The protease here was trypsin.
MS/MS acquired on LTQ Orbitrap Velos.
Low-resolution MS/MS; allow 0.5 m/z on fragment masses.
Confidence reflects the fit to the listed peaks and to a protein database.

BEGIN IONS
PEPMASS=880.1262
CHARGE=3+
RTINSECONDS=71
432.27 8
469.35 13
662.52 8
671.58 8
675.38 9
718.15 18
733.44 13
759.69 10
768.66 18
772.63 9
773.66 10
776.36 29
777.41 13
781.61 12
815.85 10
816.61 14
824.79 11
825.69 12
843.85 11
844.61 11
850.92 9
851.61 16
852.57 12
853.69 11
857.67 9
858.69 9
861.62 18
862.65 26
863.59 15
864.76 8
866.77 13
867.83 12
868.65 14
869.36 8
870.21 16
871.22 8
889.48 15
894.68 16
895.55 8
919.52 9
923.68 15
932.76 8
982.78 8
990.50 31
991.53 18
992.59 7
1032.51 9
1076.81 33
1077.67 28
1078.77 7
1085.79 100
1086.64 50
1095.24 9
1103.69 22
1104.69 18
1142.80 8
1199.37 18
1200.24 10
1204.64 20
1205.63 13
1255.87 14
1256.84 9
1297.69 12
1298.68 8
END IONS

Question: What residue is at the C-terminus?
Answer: Arginine, symbol R.

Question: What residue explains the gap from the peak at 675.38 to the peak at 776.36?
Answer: Gap: 100.98 | Match: threonine (T) | Residue mass: 101.05

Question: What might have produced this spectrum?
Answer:
1. KLNLPATLPEGYHTLTLTQDEQR (confidence 99%)

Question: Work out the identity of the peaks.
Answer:
y3 432.27
y5 675.38
y6 776.36
y7 889.48
y8 990.50
y9 1103.69
y10 1204.64
y11++ 671.58
y13++ 781.61
y15++ 894.68
y19++ 1085.79
y21++ 1199.37
y22++ 1255.87
b4 469.35
b8 851.61
b12 1297.69
b13++ 718.15
b14++ 768.66
b18++ 982.78
y19-H2O++ 1076.81
b20-H2O++ 1095.24
y6 isotope 777.41
y8 isotope 991.53
y9 isotope 1104.69
y10 isotope 1205.63
b12 isotope 1298.68

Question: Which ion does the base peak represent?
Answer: What appears at m/z 1085.79 is y19++, namely the last 19 residues (PATLPEGYHTLTLTQDEQR), charge 2+.

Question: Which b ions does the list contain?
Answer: b4, b8, b12, b13, b14 and b18.

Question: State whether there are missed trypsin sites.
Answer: 1, namely after K1.